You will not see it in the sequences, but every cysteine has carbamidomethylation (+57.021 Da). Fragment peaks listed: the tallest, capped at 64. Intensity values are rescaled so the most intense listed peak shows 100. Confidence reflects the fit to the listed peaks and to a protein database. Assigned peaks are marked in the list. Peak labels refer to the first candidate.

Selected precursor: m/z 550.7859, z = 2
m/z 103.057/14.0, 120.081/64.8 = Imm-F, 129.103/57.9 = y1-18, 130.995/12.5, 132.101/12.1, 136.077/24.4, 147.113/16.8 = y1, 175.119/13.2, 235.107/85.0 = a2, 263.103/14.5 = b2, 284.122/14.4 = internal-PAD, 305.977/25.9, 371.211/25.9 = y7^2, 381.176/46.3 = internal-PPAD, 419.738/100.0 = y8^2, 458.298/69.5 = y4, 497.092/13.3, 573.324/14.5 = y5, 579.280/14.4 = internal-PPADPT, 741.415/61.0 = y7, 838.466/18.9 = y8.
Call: DFPPADPTIK - 0.99
PTMs: none; Molecular formula: C51H77N11O16; Theoretical neutral mass: 1099.5550 Da; Precursor error: +2.1 ppm; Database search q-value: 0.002; From protein: Glutathione S-transferase theta-1 (GSTT1, P30711); Precursor neutral mass: 1099.557 Da

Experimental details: The sample was taken from Homo sapiens. Experimental condition: run type: fraction series; material: kidney cortex biopsy, pooled; fraction: gel slice 19. Peptides were produced with trypsin as the protease. Instrument for these spectra: Q Exactive HF.